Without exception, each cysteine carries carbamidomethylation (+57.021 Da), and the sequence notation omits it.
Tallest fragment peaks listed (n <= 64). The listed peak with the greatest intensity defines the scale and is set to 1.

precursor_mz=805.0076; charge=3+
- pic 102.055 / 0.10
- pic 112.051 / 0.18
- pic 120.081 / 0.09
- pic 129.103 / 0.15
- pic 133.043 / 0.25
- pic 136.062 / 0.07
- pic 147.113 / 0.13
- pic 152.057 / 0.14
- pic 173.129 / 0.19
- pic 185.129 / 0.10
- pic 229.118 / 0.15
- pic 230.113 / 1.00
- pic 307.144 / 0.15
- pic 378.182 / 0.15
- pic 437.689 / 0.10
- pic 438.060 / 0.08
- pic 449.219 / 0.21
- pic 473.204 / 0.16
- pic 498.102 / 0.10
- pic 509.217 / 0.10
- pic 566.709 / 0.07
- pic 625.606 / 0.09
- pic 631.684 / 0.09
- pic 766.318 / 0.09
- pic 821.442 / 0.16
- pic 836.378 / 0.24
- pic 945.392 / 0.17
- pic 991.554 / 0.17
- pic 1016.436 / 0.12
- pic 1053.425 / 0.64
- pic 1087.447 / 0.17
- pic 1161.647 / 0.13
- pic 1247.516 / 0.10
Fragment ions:
102.055	Imm-E
129.103	y1-H2O
133.043	Imm-C(cam)
147.113	y1
307.144	y2
378.182	y3
449.219	y4
836.378	y8
945.392	b9
1016.436	b10
1053.425	y10
1247.516	b12
Possible identities:
1) QIADEAMDAAACIGCGACVAACK 90%
Monoisotopic mass: 2412.0000 Da
Matched intensity: 41%
Cleavages seen: 9 of 22
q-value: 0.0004
Measured neutral mass: 2412.001 Da

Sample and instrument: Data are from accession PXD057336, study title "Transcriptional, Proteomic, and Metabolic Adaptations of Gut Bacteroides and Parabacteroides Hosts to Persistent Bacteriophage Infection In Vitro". Enzyme: trypsin. Data were collected with HCD fragmentation on Orbitrap Exploris 480.